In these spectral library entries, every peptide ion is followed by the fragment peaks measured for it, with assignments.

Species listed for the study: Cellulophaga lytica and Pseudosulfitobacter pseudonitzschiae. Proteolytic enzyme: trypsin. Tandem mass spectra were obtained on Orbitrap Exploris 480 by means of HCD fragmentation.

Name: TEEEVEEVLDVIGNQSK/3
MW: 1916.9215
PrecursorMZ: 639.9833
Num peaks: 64
102.055 32 imm(E)
110.071 8
129.102 13 y1-H2O+
157.134 12
185.129 11
185.164 7
187.108 7
201.124 10 internal-EV-CO
203.103 8 a2+
215.140 10
229.119 13 internal-EV
231.098 10 b2+
234.145 7 y2+
239.114 6
243.135 7
259.092 15 internal-EE
328.187 11 internal-VLD
358.162 18 internal-EEV
360.142 6 b3+
406.695 8
423.197 9
441.205 18
459.214 7
463.234 8
476.248 12 y4+
487.204 7 internal-EEEV
489.188 13 b4+
533.268 100 y5+
536.280 9
545.798 11
546.300 18
554.293 21
570.242 9 b5-H2O+
588.254 20 b5+
602.339 14
633.655 7
646.352 83 y6+
659.851 27
683.333 31
715.363 13
717.291 19 b6+
724.373 46
729.384 7
740.381 10
745.422 26 y7+
746.418 32
780.916 47
794.376 9
807.941 7
812.379 77
816.438 48
828.323 16 b7-H2O+
846.336 42 b7+
860.448 56 y8+
872.973 10
874.511 15
925.469 12
927.401 9 b8-H2O+
945.406 27 b8+
973.534 16 y9+
989.547 14
996.501 16
1090.589 17
1173.516 11 b10+
Probability: 99%

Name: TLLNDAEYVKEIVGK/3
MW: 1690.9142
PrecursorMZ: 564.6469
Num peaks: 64
101.071 6
120.081 2
129.102 6 y1-H2O+
130.086 2 y1-NH3+
136.076 3 imm(Y)
142.123 1
143.118 3
147.113 4 y1+
169.133 2
183.113 2
186.124 3 y2-H2O+
187.144 100 a2+
197.129 2 b2-H2O+
199.181 3 internal-LL-CO
204.134 19 y2+
211.107 2
215.139 29 b2+
227.177 2 internal-LL
228.134 5 internal-LN
230.078 5 internal-ND
301.115 5 internal-NDA
303.203 7 y3+
316.113 3 internal-DAE
343.161 8 internal-LND
369.177 1
414.198 3 internal-LNDA
416.287 4 y4+
430.159 4 internal-NDAE
468.782 2
470.295 2 internal-VKEI
483.698 10
490.802 2
527.319 2 y5-H2O+
532.806 1 y9++
543.240 2
545.328 4 y5+
548.197 2
568.321 8 y10++
593.218 2
625.835 12 y11++
631.319 1
673.427 10 y6+
674.322 4
674.848 2
682.858 27 y12++
688.341 2
706.301 2
730.887 5 y13-NH3++
732.428 1
739.399 49 y13++
772.492 8 y7+
784.472 1
788.341 1
795.941 3 y14++
935.556 13 y8+
949.426 1
1047.547 1
1062.510 5
1064.600 10 y9+
1135.638 5 y10+
1175.597 3
1250.670 6 y11+
1251.651 4
1274.676 2
Probability: 99%

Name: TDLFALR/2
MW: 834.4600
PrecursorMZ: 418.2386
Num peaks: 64
101.072 3
104.053 2
120.081 11 imm(F)
127.051 2
129.066 9
129.102 4
130.087 3
145.061 2
145.097 5
147.113 4
153.066 1
157.134 1 internal-AL-CO
158.093 2 y1-NH3+
159.092 2
160.080 2
171.077 21
173.056 4
175.119 16 y1+
185.129 1 internal-AL
189.087 26 a2+
199.072 1 b2-H2O+
199.108 6
201.124 4 internal-DL-CO
217.082 47 b2+
219.113 2 internal-FA
221.129 2
227.103 5
229.119 1 internal-DL
233.165 5 internal-LF-CO
245.129 3
261.160 4 internal-LF
271.175 5 y2-NH3+
284.161 5
288.203 6 y2+
294.182 5
298.138 4
302.171 1 a3+
310.201 2 y5++
312.157 4 b3-H2O+
316.165 1
330.166 7 b3+
332.198 4 internal-LFA
342.214 5 y3-NH3+
359.240 46 y3+
392.198 1
409.229 2 precursor-H2O++
431.229 3
447.225 1 internal-DLFA
474.753 1
489.281 5 y4-NH3+
506.309 100 y4+
514.261 1
538.302 8
542.261 2
576.800 2
602.366 2 y5-NH3+
609.339 7
619.260 2
619.393 96 y5+
716.405 2 y6-H2O+
720.373 2
734.420 38 y6+
738.384 9
872.494 2
Probability: 99%

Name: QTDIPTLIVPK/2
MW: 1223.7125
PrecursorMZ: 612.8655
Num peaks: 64
101.071 12 a1+
120.081 5
129.102 12 y1-H2O+
136.076 6
140.071 6
147.113 13 y1+
169.134 4
184.109 5
185.093 11
195.077 8
199.108 4 internal-PT
201.124 11
202.119 6 a2+
212.103 5 b2-H2O+
213.086 6 b2-NH3+
216.099 4
226.154 9 y2-H2O+
230.114 12 b2+
244.096 8
244.166 82 y2+
274.186 5
294.182 8 internal-IPT-H2O
310.103 9
312.193 14 internal-IPT
327.130 19 b3-H2O+
328.113 14 b3-NH3+
343.235 20 y3+
345.141 19 b3+
367.195 5
373.137 8
384.256 24 y7++
395.193 5
397.280 11
411.265 5
412.219 7
413.204 21
425.276 42 internal-IPTL
440.214 17 b4-H2O+
441.201 7 b4-NH3+
456.319 6 y4+
458.228 5 b4+
486.222 4
496.352 10
506.333 7
524.344 45 internal-PTLIV
569.402 5 y5+
603.858 37 precursor-H2O++
619.866 35
653.385 6
658.401 5
670.453 8 y6+
744.427 7
751.400 20 b7-H2O+
757.470 8
767.503 100 y7+
813.452 6
857.519 5
864.485 24 b8-H2O+
880.590 6 y8+
963.553 25 b9-H2O+
995.612 18 y9+
1042.603 7
1096.661 5 y10+
1238.728 7
Probability: 99%